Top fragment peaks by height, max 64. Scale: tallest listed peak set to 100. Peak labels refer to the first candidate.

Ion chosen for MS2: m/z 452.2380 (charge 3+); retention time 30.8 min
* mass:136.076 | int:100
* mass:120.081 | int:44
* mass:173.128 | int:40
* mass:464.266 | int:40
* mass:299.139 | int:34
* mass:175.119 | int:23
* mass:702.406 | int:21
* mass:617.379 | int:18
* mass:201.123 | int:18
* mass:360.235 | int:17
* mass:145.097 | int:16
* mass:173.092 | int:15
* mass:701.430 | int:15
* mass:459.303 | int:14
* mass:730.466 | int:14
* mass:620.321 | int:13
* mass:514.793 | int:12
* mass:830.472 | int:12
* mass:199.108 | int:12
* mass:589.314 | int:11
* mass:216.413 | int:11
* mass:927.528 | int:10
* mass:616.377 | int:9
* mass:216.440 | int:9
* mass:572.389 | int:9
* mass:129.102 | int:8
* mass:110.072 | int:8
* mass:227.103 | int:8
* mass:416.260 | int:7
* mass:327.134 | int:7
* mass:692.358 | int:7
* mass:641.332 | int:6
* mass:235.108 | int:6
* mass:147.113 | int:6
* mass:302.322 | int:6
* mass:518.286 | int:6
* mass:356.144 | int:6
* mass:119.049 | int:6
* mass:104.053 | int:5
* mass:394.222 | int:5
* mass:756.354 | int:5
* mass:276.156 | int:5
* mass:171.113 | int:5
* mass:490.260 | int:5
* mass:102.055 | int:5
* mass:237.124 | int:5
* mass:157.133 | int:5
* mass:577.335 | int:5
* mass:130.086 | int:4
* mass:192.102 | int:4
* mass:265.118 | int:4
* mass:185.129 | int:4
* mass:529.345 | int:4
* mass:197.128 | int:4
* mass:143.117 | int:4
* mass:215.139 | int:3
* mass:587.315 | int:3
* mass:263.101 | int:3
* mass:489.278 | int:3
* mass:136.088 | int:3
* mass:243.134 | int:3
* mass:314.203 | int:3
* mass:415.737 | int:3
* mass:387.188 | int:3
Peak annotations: 175.12 y1 +R, 360.24 y3 +GK, 459.30 y4 +V, 572.39 y5 +L, 701.43 y6 +E, 830.47 y7 +E, 415.74 y7^2, 927.53 y8 +P, 464.27 y8^2, 514.79 y9^2 +T, 327.13 b2 +YY, 587.32 y10-18^2, 299.14 a2, 171.11 TP-28 internal, 199.11 TP internal, 215.14 EL-28 internal, 227.10 PE internal, 237.12 YT-28 internal, 243.13 EL internal, 265.12 YT internal, 356.14 PEE internal, 102.06 E immonium, 136.08 Y immonium
Shortlist: {"YYTPEELVGKR": "99%"}
Bonds covered: 8 of 10
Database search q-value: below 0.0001
Neutral mass: 1353.692 Da

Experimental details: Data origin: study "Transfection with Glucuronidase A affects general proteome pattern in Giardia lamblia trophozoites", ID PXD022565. The sample derives from Giardia duodenalis assemblage B. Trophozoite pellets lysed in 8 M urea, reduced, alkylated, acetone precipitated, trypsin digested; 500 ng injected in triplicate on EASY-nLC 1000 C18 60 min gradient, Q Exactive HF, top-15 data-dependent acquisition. The protease here was trypsin. Note that the data were acquired on Q Exactive HF with HCD fragmentation.